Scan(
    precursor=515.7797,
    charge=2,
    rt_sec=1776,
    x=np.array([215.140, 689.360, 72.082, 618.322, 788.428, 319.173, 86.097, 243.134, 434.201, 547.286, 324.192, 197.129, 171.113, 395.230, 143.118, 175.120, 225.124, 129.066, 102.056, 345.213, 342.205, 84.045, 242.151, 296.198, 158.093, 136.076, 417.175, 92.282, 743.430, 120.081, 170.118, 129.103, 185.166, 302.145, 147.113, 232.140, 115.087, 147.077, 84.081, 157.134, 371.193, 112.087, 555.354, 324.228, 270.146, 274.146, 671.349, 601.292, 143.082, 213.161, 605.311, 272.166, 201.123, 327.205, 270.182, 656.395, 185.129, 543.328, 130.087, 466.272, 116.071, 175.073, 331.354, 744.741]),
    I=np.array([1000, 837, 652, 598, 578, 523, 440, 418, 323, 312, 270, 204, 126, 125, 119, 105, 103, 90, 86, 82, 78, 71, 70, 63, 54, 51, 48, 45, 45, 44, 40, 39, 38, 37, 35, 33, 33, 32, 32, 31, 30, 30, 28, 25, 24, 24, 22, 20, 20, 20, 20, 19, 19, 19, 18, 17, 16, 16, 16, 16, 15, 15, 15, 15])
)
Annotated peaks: imm. V 72.082, imm. E-H2O 84.045, imm. L/I 86.097, a_1+ 102.056, imm. R-NH3 112.087, int(AA-CO) 115.087, int(AA) 143.082, int(VA-CO) 143.118, int(AI-CO) 157.134, y_1-NH3+ 158.093, int(VA) 171.113, y_1+ 175.120, int(AI) 185.129, int(IV-CO) 185.166, int(IV) 213.161, a_2+ 215.140, b_2-H2O+ 225.124, y_2+ 232.140, int(VAA) 242.151, b_2+ 243.134, y_5++ 274.146, y_3-NH3+ 302.145, y_3+ 319.173, b_3-H2O+ 324.192, b_3+ 342.205, int(AAID) 371.193, b_4-H2O+ 395.230, y_4-NH3+ 417.175, y_4+ 434.201, b_5-H2O+ 466.272, y_5+ 547.286, y_6-NH3+ 601.292, y_6+ 618.322, y_7-H2O+ 671.349, y_7+ 689.360, y_8+ 788.428
Possible sequences:
* EIVAAIDSGR (secure)
Elemental formula: C43H75N13O16 | Precursor mass error: -0.6 ppm | Cleavages seen: 8 of 9 | Taxon: Gibberella zeae | Observed mass: 1029.545 Da | Stretches of unproven order: E1-I2

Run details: organism=Fusarium graminearum. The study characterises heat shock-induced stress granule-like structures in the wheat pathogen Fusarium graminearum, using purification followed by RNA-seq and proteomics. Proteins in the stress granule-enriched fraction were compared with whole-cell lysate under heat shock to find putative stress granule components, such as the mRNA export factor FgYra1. The proteins had been digested by trypsin. Instrument for these spectra: Q Exactive.